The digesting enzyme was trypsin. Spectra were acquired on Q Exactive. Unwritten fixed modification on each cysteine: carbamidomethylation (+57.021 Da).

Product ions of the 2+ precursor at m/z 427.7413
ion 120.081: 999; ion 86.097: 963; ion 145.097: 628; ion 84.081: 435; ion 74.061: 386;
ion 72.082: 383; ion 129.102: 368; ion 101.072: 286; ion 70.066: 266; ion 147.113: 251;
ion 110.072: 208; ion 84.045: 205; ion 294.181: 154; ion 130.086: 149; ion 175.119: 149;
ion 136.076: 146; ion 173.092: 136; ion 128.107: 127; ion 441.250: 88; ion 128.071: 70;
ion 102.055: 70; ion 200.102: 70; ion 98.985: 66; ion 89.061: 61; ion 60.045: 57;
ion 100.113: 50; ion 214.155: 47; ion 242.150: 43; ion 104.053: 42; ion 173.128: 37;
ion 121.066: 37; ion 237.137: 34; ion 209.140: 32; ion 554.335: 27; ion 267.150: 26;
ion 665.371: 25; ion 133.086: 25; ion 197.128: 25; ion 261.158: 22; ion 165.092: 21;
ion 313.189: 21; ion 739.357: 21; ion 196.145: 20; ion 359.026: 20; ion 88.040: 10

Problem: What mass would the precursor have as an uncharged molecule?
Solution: A neutral mass of 853.468 Da follows from (m/z − 1.00728) × 2.

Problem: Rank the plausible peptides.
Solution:
#1 TAQIFFK - 0.99

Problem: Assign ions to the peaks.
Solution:
| m/z | ion |
|---|---|
| 74.061 | a1 |
| 84.045 | imm Q-NH3 |
| 84.081 | imm K-NH3 |
| 86.097 | imm L/I |
| 101.072 | imm Q |
| 120.081 | imm F |
| 129.102 | y1-H2O |
| 130.086 | y1-NH3 |
| 145.097 | a2 |
| 147.113 | y1 |
| 173.092 | b2 |
| 200.102 | int. AQ |
| 214.155 | int. QI-CO |
| 242.150 | int. QI |
| 261.158 | int. IF |
| 294.181 | y2 |
| 313.189 | int. AQI |
| 441.250 | y3 |
| 554.335 | y4 |
| 665.371 | y5-NH3 |

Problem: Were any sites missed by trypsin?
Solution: Count: 0.